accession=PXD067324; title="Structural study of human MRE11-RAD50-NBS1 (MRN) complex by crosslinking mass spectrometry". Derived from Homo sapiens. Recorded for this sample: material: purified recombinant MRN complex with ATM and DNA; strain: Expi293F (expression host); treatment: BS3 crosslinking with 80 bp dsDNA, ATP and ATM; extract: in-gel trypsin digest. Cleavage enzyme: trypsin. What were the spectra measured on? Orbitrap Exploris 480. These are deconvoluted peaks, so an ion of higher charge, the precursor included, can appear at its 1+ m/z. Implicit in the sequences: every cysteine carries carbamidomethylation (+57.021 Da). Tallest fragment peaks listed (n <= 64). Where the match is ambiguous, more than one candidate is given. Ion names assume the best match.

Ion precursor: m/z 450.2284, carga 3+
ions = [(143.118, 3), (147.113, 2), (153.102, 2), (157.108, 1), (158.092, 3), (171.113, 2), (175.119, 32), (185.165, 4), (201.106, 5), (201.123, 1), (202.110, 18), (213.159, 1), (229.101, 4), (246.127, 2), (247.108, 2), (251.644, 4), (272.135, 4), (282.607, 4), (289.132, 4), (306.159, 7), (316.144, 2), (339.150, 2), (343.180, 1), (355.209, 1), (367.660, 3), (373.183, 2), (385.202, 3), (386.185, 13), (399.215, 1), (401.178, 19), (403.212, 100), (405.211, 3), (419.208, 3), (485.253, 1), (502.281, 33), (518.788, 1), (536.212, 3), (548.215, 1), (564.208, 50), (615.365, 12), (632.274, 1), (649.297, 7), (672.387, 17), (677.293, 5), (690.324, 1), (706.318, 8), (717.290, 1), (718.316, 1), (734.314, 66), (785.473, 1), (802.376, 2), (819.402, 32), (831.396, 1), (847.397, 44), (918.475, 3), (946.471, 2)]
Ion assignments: {"y1 +R": 175.119, "y2 +M": 306.159, "y3 +P": 403.212, "y3^2+": 202.110, "y4 +V": 502.281, "y4^2+": 251.644, "y5 +L": 615.365, "y6 +G": 672.387, "y7 +L": 785.473, "b2 +RD": 272.135, "b3 +E": 401.178, "b4 +M[Dioxidation]": 564.208, "b4^2+": 282.607, "b5 +L": 677.293, "b5^2+": 339.150, "b6 +G": 734.314, "b6^2+": 367.660, "b7 +L": 847.397, "b8 +V": 946.471, "y1-H2O": 157.108, "y1-NH3": 158.092, "y2-NH3": 289.132, "y3-H2O": 385.202, "y3-NH3": 386.185, "y4-NH3": 485.253, "b6-NH3": 717.290, "a3": 373.183, "a4": 536.212, "a5": 649.297, "a6": 706.318, "a7": 819.402, "a8": 918.475, "internal LG-CO": 143.118, "internal LG": 171.113, "internal LV-CO": 185.165, "internal PM-CO": 201.106, "internal LV": 213.159, "internal PM": 229.101}
Peptide candidates:
* RDEM[Dioxidation]LGLVPMR - probable, 90%
Modifications: dioxidation on M4 | Elemental formula: C55H97N17O18S2 | Calculated mass: 1347.6639 Da | Error: -0.4 ppm | Protein match: DNA repair protein RAD50 (RAD50, Q92878) | Residues the ladder does not order: R1-D2